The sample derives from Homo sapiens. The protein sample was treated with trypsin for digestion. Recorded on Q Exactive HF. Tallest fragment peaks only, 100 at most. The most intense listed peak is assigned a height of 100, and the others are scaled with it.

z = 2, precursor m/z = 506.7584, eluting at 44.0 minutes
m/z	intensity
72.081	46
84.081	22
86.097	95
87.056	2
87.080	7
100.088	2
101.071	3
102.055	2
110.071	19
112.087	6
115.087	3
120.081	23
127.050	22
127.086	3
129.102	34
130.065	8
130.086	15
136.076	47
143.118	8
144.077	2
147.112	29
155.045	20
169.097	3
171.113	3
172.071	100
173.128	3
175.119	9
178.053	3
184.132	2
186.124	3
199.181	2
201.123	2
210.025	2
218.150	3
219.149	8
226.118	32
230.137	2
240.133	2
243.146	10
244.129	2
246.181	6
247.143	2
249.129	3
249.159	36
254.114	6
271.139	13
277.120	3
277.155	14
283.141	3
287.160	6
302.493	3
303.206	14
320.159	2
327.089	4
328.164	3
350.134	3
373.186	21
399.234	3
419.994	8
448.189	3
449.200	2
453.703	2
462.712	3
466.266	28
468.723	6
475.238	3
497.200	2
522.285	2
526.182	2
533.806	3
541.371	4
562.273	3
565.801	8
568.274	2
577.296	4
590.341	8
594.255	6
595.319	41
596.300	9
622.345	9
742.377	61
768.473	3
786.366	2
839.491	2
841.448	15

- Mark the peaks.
  147.112 -> y1; 246.181 -> y2; 303.206 -> y3; 466.266 -> y4; 742.377 -> y6; 841.448 -> y7; 172.071 -> b2; 271.139 -> b3; 129.102 -> y1-H2O; 130.086 -> y1-NH3; 577.296 -> y5-H2O; 155.045 -> b2-NH3; 254.114 -> b3-NH3; 144.077 -> a2; 243.146 -> a3; 219.149 -> int. VF-CO; 247.143 -> int. VF; 277.120 -> int. FE; 320.159 -> int. YGV; 350.134 -> int. EYG; 449.200 -> int. EYGV; 497.200 -> int. FEYG; 72.081 -> imm. V; 84.081 -> imm. K-NH3; 87.056 -> imm. N; 102.055 -> imm. E; 120.081 -> imm. F; 136.076 -> imm. Y

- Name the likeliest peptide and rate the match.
  GNVFEYGVK - very high

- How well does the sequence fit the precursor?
  Since the calculated m/z is 506.7585, the error works out to -0.3 ppm.

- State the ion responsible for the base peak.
  m/z 172.071, ion b2, the first 2 residues (GN), charge 1+.